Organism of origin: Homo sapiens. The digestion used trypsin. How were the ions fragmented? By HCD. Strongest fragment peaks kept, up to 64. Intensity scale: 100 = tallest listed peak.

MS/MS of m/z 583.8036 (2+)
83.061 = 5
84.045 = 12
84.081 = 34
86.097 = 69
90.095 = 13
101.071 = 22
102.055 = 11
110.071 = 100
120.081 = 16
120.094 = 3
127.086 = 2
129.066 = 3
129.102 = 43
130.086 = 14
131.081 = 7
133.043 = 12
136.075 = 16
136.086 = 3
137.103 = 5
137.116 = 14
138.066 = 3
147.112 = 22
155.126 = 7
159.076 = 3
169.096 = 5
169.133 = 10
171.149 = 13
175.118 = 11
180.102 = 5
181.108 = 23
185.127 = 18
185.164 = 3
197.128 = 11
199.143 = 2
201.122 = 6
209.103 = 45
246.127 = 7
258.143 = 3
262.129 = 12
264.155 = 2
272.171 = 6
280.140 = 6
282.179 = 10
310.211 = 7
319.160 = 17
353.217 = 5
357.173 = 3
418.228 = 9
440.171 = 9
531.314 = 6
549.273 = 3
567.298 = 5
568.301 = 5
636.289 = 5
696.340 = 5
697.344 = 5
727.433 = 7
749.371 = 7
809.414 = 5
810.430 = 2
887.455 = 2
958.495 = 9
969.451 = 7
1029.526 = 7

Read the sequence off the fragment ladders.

The precursor is at m/z 583.8036, its charge is 2+, and its neutral mass is 1165.593 Da.

Reading from the C-terminal end, the y series starts at water plus a proton (19.018):
y1 147.112: +128.094 = K
y3 319.160: +172.048 = possibly D + G
y4 418.228: +99.068 = V
y5 531.314: +113.086 = L/I
y7 727.433: +196.119 = possibly P + V
y8 887.455: +160.022 = C(+57.02)
y9 958.495: +71.040 = A
y10 1029.526: +71.031 = A
End of the y ladder to MH+: 137.07 = H

Take a proton (1.007) as the start and read the b series from the N-terminus:
b2 209.103: +208.096 = possibly A + H
b3 280.140: +71.037 = A
b4 440.171: +160.031 = C(+57.02)
b6 636.289: +196.118 = possibly P + V
b7 749.371: +113.082 = L/I

Together the steps give HAAC[+57.0215][196.118 Da]LV[172.048 Da]K, with each open stretch written as its mass. L = Leu or Ile.

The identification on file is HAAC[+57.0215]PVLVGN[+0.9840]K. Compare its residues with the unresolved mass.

- PV: calculated 196.121, observed 196.118
- GN[+0.9840]: calculated 172.048, observed 172.048
The peptide's calculated mass is 1165.591 Da.

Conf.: very strong, 99%
Fragment assignments:
- 147.112: y1
- 319.160: y3
- 418.228: y4
- 531.314: y5
- 727.433: y7
- 887.455: y8
- 958.495: y9
- 1029.526: y10
- 209.103: b2
- 280.140: b3
- 440.171: b4
- 636.289: b6
- 749.371: b7
- 129.102: y1-H2O
- 130.086: y1-NH3
- 262.129: b3-H2O
- 181.108: a2
- 169.133: PV-CO internal
- 197.128: PV internal
- 310.211: PVL internal
- 84.081: immonium K-NH3
- 86.097: immonium L/I
- 110.071: immonium H
- 133.043: immonium C(cam)